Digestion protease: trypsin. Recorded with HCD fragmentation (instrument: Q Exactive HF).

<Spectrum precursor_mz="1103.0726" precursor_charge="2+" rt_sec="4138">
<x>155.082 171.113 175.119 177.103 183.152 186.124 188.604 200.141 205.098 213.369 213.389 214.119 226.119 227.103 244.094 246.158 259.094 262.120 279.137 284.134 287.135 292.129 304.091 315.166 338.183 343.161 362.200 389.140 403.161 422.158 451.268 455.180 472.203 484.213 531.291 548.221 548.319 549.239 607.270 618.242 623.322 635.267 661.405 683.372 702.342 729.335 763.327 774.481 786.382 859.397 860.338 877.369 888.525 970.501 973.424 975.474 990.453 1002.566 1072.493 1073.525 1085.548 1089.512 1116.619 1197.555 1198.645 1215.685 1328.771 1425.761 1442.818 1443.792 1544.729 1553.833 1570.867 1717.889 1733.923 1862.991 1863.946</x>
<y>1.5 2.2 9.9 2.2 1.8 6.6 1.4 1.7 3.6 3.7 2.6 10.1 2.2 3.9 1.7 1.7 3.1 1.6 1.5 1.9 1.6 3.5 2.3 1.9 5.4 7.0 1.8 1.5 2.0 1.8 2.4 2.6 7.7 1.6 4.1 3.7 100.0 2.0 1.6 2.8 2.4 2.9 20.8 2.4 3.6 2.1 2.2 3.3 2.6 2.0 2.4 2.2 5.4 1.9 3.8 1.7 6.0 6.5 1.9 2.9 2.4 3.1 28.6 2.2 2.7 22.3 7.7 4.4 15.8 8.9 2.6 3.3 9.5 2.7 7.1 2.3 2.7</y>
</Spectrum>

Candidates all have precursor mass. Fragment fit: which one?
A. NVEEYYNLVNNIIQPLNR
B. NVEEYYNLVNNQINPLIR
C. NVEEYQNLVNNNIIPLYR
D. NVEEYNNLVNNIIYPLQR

C, peptide NVEEYQNLVNNNIIPLYR.

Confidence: near certain
Explained peaks:
ion	m/z
y1	175.12
a2	186.12
b2	214.12
internal-EE	259.09
internal-YQ	292.13
a3	315.17
y2	338.18
b3	343.16
internal-EEY	422.16
y3	451.27
b4-NH3	455.18
b4	472.20
y4-NH3	531.29
y4	548.32
a5	607.27
b5-NH3	618.24
b5	635.27
y5	661.41
b6	763.33
y6	774.48
b7-NH3	860.34
b7	877.37
y7	888.53
b8-NH3	973.42
b8	990.45
y8	1002.57
b9-NH3	1072.49
b9	1089.51
y9	1116.62
y10-NH3	1198.65
y10	1215.69
y11	1328.77
y12	1442.82
b13	1544.73
y13-NH3	1553.83
y13	1570.87
y14	1733.92
y15	1862.99